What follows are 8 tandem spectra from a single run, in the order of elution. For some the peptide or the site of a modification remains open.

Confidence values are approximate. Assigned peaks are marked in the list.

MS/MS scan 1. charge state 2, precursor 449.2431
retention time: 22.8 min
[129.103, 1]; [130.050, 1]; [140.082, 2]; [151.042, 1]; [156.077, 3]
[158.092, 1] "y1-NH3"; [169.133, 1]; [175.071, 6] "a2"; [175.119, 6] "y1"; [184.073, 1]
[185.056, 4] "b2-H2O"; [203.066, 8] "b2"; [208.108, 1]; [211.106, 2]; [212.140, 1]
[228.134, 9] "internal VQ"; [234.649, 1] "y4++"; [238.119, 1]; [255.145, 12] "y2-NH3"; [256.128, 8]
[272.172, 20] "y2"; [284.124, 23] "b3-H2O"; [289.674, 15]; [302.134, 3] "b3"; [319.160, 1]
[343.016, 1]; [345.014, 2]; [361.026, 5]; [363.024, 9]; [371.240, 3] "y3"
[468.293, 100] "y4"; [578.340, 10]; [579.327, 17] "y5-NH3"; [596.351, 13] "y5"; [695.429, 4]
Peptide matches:
1. DSVQPVPR - 0.99
Mass error: +0.1 ppm
Cleavages seen: 6 of 7

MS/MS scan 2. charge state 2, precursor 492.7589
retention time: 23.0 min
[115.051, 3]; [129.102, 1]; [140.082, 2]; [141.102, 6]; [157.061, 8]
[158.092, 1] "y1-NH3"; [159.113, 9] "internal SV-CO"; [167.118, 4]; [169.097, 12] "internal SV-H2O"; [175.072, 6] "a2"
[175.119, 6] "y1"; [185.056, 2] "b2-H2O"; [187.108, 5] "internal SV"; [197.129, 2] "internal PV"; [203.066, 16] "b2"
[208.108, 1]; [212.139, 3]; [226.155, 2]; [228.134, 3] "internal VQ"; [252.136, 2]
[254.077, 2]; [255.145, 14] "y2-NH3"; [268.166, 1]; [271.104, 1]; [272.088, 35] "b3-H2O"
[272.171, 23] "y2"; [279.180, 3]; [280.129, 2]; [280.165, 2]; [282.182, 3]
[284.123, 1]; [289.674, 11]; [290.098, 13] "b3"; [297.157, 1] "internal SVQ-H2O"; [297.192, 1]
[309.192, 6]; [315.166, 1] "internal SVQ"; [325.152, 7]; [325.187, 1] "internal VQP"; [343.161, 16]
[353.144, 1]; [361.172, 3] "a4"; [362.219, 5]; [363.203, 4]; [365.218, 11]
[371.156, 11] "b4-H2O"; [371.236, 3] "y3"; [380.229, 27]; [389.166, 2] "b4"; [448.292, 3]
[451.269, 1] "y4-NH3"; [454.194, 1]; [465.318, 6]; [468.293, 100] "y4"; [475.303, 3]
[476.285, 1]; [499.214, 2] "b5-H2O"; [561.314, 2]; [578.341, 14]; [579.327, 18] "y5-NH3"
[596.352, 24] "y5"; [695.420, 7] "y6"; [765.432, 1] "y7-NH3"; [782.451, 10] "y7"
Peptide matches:
1. SDSVQPVPR - 0.99
Mass error: -0.4 ppm
Cleavages seen: 7 of 8

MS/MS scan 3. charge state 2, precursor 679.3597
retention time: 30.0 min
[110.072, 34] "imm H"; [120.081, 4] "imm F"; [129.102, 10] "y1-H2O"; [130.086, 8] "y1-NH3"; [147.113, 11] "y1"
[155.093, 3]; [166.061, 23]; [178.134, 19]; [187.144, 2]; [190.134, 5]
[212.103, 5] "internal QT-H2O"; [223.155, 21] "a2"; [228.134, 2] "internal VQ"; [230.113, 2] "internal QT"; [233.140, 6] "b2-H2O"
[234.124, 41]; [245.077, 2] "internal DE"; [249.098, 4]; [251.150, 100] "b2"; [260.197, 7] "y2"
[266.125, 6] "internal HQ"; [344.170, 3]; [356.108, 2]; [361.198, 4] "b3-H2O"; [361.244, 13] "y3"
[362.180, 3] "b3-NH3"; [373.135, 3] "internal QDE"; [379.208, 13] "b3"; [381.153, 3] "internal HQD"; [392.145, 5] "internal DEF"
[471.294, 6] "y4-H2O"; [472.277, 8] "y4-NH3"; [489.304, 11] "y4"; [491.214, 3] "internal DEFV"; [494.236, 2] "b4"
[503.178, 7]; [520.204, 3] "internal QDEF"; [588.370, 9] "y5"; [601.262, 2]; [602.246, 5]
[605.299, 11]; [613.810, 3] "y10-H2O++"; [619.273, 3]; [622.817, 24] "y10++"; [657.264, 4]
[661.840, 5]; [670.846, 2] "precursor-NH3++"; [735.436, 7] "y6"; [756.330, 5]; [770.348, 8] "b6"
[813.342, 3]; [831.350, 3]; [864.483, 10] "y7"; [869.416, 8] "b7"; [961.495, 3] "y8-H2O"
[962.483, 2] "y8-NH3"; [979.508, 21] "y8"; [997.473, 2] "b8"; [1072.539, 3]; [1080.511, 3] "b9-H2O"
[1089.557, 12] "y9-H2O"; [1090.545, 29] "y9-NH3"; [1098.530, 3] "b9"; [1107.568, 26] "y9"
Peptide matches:
1. LHQDEFVQTLK - 0.99
Mass error: +0.8 ppm
Cleavages seen: 10 of 10

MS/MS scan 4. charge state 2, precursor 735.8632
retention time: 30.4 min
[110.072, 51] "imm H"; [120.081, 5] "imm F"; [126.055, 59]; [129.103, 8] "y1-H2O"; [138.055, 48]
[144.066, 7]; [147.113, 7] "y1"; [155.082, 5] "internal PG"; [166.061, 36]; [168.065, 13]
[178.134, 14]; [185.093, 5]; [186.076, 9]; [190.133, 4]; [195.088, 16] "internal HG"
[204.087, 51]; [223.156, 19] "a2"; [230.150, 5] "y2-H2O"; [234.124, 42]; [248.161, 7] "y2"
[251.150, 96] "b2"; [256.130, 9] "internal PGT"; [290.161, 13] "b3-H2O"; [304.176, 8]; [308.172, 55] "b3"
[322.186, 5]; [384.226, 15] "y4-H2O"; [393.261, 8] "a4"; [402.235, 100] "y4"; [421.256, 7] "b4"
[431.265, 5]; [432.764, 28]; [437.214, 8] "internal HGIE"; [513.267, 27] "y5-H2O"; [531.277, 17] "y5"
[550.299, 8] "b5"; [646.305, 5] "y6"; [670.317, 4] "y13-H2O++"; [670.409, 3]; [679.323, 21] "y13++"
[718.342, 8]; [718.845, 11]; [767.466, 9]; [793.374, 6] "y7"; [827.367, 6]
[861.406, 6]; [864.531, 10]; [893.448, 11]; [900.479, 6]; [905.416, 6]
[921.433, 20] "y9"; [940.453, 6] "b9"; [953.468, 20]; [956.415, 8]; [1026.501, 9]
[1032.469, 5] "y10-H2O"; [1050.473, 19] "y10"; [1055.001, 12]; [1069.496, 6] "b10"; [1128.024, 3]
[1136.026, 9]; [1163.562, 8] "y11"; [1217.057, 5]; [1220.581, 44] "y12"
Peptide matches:
1. IHGIEGAFDEPGTK - 0.99
Mass error: -2.2 ppm
Cleavages seen: 11 of 13

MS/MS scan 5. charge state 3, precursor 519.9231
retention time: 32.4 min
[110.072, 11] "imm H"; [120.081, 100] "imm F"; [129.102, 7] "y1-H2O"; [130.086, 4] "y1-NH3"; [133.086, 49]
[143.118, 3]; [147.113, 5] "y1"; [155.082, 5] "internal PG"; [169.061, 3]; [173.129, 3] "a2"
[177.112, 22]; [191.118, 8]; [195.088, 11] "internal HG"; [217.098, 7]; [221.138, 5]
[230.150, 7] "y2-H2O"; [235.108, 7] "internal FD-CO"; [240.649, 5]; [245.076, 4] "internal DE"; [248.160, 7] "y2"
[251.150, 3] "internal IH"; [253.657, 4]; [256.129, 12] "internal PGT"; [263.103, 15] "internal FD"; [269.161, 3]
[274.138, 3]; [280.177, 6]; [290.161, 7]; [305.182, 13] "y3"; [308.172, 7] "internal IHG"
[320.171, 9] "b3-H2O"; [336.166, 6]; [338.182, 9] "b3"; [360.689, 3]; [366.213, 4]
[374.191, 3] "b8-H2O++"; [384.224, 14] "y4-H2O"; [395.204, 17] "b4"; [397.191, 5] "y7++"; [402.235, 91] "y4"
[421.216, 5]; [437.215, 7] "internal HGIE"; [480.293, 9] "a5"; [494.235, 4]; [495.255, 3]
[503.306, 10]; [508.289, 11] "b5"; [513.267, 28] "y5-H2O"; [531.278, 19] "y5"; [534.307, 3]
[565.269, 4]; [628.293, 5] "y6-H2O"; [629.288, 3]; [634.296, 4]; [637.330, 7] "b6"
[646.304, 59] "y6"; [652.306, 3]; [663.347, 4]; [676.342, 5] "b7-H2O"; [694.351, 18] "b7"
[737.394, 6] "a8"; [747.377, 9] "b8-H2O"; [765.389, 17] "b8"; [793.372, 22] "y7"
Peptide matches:
1. SIHGIEGAFDEPGTK - 0.99
Mass error: +0.2 ppm
Cleavages seen: 12 of 14

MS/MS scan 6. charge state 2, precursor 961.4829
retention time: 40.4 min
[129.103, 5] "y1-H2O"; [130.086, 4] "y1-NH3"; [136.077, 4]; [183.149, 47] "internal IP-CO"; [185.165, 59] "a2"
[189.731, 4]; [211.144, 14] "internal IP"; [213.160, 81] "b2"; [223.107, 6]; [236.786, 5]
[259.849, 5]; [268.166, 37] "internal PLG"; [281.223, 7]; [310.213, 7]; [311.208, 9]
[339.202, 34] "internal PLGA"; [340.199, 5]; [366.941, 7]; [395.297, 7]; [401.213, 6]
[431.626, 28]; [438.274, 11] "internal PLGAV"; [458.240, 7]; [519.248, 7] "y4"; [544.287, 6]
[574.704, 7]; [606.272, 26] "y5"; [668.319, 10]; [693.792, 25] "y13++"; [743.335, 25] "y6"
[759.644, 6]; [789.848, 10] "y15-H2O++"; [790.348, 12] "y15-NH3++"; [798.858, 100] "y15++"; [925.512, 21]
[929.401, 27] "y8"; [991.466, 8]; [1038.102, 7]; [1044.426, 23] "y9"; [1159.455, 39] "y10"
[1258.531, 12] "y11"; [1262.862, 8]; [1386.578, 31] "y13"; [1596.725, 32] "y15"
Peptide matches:
1. VLIPLGAVDDGEHSQ(deam)NEK - 0.80
2. VLIPLGAVDDGEHSQN(deam)EK - 0.20
Localization is not certain.

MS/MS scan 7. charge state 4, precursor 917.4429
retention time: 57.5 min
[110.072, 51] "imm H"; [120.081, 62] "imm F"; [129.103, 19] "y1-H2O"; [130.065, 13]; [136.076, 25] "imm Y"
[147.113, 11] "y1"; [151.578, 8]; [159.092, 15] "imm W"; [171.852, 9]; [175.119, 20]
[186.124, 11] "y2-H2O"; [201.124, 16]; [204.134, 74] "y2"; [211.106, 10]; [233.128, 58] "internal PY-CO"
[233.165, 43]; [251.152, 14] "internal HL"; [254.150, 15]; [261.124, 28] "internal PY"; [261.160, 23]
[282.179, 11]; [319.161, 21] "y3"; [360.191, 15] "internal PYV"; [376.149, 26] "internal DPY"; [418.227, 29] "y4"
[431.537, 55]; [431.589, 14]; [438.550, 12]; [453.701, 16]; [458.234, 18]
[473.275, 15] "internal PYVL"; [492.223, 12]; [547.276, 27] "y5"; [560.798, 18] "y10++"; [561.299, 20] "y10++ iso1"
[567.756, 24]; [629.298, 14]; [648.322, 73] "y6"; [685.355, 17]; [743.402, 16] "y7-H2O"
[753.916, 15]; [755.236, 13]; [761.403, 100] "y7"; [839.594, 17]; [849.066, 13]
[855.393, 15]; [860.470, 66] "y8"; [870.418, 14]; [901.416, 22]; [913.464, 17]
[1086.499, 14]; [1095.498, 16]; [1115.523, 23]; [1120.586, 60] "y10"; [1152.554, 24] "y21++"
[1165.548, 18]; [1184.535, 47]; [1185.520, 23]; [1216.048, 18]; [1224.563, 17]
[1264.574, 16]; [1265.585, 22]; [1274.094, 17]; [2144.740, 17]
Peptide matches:
1. (carb)-TVC(cam)FYGHLDVQPADRGDGWLTDPYVLTEVDGK - 0.90
Mass error: +8.9 ppm
Cleavages seen: 10 of 31

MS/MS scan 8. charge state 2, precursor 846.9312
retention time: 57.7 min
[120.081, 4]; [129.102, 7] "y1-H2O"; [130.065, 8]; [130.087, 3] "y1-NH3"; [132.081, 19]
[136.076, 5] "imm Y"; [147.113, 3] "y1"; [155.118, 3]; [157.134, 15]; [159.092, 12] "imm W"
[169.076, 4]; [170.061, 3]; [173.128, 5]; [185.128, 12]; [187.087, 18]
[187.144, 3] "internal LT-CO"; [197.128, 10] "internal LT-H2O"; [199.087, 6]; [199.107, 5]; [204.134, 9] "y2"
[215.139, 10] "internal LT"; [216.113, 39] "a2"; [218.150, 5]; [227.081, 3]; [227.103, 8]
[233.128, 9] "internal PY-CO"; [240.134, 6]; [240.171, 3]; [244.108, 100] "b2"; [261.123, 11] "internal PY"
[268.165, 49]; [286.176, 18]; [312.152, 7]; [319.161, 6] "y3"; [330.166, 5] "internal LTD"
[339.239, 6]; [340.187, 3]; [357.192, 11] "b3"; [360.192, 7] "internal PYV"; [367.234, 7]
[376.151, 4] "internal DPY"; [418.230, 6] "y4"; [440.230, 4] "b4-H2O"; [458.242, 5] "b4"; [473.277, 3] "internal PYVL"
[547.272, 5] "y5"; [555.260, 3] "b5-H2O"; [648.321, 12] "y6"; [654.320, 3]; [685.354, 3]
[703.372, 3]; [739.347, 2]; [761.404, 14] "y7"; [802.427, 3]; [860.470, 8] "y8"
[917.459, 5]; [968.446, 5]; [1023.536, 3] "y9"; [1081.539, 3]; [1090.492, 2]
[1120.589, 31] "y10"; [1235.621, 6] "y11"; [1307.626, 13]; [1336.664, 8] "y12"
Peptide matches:
1. GWLTDPYVLTEVDGK - 0.95
Mass error: +4.2 ppm
Cleavages seen: 13 of 14

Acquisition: This one is from Homo sapiens. The spectra were recorded with HCD fragmentation.